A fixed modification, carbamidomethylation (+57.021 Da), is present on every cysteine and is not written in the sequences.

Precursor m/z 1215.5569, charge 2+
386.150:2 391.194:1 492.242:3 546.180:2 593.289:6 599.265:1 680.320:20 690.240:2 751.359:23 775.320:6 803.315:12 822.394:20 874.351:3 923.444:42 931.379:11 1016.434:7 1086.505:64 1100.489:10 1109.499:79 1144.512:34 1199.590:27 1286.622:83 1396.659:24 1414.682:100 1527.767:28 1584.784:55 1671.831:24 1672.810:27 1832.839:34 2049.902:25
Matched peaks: {"y3 +TDR": 391.194, "y4 +T": 492.242, "y5 +T": 593.289, "y6 +S": 680.320, "y7 +A": 751.359, "y8 +A": 822.394, "y9 +T": 923.444, "y10 +Y": 1086.505, "y11 +L": 1199.590, "y12 +S": 1286.622, "y13 +Q": 1414.682, "y14 +I": 1527.767, "y15 +G": 1584.784, "y16 +S": 1671.831, "y22^2+": 1144.512, "b7": 599.265, "b11": 1016.434, "y13-H2O": 1396.659, "y21-NH3^2+": 1100.489, "int PAGC": 386.150, "int PAGCC": 546.180}
Leading candidate: AAAPAGCCSGIQSLYTAASTTTDR
Assignment confidence: 99%
Modifications: only the fixed ones
Molecular formula: C98H160N30O38S2
Calculated mass: 2429.0951 Da
Precursor error: +1.7 ppm
Explained intensity: 74%
Backbone bonds with an ion: 16 of 23
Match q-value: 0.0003
Observed mass: 2429.099 Da

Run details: Digested with trypsin. Mass spectrometer used: Q Exactive.